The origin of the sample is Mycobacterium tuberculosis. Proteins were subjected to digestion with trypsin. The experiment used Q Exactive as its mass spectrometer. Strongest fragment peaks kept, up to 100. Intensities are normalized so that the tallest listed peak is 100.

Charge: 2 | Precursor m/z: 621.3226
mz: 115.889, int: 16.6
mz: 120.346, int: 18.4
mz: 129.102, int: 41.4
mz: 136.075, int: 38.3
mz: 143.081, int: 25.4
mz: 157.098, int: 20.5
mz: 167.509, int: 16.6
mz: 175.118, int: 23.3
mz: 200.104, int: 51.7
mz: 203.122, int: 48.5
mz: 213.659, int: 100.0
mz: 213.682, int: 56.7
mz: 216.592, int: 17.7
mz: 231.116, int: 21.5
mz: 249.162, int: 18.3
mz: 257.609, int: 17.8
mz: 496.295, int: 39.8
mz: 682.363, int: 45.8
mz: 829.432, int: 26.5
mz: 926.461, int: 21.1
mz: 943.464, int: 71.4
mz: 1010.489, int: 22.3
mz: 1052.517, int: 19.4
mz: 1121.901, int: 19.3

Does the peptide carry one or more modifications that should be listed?
None.

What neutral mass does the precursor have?
1240.631 Da, where the mass equals 2 times (m/z − 1.00728).

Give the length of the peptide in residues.
Residues: 12.

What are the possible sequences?
AAGVNFADHLAR (confidence 99%)

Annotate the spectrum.
b2 at 143.081; y1 at 175.118; b3 at 200.104; y4 at 496.295; y6 at 682.363; y7 at 829.432; y8-NH3 at 926.461; y8 at 943.464